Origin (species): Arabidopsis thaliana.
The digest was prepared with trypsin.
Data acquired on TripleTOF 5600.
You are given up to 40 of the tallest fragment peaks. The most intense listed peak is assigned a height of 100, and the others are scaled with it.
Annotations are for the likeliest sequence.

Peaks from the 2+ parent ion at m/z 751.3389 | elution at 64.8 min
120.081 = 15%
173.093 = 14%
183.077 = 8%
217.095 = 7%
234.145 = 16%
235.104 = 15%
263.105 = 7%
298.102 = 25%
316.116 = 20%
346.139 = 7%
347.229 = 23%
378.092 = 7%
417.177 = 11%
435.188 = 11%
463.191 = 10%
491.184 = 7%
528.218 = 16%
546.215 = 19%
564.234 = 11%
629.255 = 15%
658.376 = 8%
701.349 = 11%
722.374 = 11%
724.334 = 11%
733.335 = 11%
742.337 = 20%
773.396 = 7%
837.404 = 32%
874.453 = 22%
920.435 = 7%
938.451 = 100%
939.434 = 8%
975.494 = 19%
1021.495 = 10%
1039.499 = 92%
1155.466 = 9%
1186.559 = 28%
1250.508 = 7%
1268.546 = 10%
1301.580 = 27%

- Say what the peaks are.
  y2 +SK	234.145
y3 +L	347.229
y6 +DM[+15.9949]I	722.374
y7 +D	837.404
y8 +T	938.451
y9 +T	1039.499
y10 +F	1186.559
y11 +D	1301.580
b3 +EAD	316.116
b4 +F	463.191
b5 +T	564.234
b10	1155.466
b11 +L	1268.546
y6-CH4SO	658.376
y8-CH4SO	874.453
y8-H2O	920.435
y9-CH4SO	975.494
y9-H2O	1021.495
b2-H2O	183.077
b3-H2O	298.102
b5-H2O	546.215
b11-H2O	1250.508
a2	173.093
a4	435.188
p-H2O^2+	742.337
int(DF)	263.105
int(DDM[+15.9949]I)	491.184
imm. F	120.081

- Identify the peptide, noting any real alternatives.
  EADFTTDDM[+15.9949]ILSK (confidence 0.99)